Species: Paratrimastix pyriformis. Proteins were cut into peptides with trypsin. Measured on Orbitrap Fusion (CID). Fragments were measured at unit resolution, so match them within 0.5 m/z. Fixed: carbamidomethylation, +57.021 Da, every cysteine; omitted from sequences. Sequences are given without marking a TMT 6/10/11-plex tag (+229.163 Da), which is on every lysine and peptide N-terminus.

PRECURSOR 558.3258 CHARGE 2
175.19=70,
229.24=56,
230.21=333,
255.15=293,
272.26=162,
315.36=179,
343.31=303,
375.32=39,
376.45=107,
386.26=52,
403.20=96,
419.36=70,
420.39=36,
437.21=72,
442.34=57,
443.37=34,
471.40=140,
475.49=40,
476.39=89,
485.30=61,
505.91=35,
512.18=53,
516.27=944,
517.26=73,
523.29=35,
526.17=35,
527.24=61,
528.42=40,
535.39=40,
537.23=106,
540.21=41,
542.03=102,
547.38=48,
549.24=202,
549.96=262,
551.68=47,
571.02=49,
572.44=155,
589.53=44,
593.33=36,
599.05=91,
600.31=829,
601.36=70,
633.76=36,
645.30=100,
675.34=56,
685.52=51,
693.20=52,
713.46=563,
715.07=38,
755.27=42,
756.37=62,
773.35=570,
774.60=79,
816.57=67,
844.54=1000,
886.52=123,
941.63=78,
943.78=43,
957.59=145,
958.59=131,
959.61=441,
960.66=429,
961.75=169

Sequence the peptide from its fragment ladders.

The precursor at m/z 558.3258, charge 2+, has a neutral mass of 1114.637 Da.

y ladder (C-terminus first), start = water + proton (19.018):
y1 175.19: +156.17 = R
y2 272.26: +97.07 = P
y3 403.20: +130.94 = M
y4 516.27: +113.07 = L/I
y5 645.30: +129.03 = E
y6 773.35: +128.05 = Q
Final y -> MH+: 342.29 = L/I with the terminal +229.16

In the b series, reading runs from the N-terminus and begins at a proton (1.007):
b1 343.31: +342.30 = L/I with the terminal +229.16
b2 471.40: +128.09 = Q
b3 600.31: +128.91 = E
b4 713.46: +113.15 = L/I
b5 844.54: +131.08 = M
b6 941.63: +97.09 = P
Delta mass, final b ion to full peptide (MH+ minus water): 156.00 = R

The matching peptide is IQELMPR; 1114.637 Da is its calculated mass. These steps cannot tell L from I.

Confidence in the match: 0.99
Fragment matches:
b5: 844.54
y4: 516.27
b3: 600.31
y6: 773.35
b4: 713.46
b1: 343.31
y2-NH3: 255.15
prec-H2O++: 549.24
a1: 315.36
y2: 272.26
a3: 572.44
b2: 471.40
y5: 645.30
y3: 403.20
b6: 941.63
y4 M+1: 517.26
b3 M+1: 601.36
y1: 175.19
y6-NH3: 756.37
y3-NH3: 386.26